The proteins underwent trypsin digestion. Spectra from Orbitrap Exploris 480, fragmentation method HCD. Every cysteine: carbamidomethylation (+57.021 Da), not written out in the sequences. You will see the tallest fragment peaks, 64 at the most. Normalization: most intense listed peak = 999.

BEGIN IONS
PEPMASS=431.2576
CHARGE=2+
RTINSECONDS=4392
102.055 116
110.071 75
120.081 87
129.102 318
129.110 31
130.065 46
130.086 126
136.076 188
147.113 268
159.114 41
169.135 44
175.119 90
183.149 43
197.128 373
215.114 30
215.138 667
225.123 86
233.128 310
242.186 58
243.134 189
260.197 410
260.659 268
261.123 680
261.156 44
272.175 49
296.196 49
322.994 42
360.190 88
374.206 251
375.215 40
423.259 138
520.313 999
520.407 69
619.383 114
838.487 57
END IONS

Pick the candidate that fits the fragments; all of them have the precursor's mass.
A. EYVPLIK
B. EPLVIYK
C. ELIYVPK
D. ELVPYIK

Answer: D (ELVPYIK). The b and y ions that match come to 2 for A, 2 for B, 3 for C and 7 for D.

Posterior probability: 99%
Peak annotations: a1 = 102.055, y1-H2O = 129.102, y1-NH3 = 130.086, imm(Y) = 136.076, y1 = 147.113, int VP-CO = 169.135, int VP = 197.128, a2 = 215.138, b2-H2O = 225.123, int PY-CO = 233.128, y2-H2O = 242.186, b2 = 243.134, y2 = 260.197, y4²⁺ = 260.659, int PY = 261.123, int VPY = 360.190, int PYI = 374.206, y3 = 423.259, y4 = 520.313, y5 = 619.383